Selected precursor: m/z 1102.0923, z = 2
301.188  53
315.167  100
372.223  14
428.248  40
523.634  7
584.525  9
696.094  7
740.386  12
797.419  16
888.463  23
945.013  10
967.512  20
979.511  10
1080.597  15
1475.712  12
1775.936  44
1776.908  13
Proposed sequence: NK(+72.02)LPGEGNAGLLGLGPEAAAPGK, 0.40
Precursor neutral mass: 2202.170 Da
Ions assigned: 301.19 y3, 315.17 b2, 372.22 y4, 428.25 b3, 740.39 y8, 797.42 y9, 888.46 y20^2, 945.01 y21^2, 967.51 y11, 1080.60 y12, 1775.94 y20

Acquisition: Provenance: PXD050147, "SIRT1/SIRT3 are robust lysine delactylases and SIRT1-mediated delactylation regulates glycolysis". This sample is of Homo sapiens origin. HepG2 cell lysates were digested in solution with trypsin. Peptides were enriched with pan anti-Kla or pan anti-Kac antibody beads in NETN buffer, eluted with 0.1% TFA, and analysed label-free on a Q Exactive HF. Protein digestion was performed with trypsin. Fragment spectra were generated by HCD and measured on Q Exactive HF.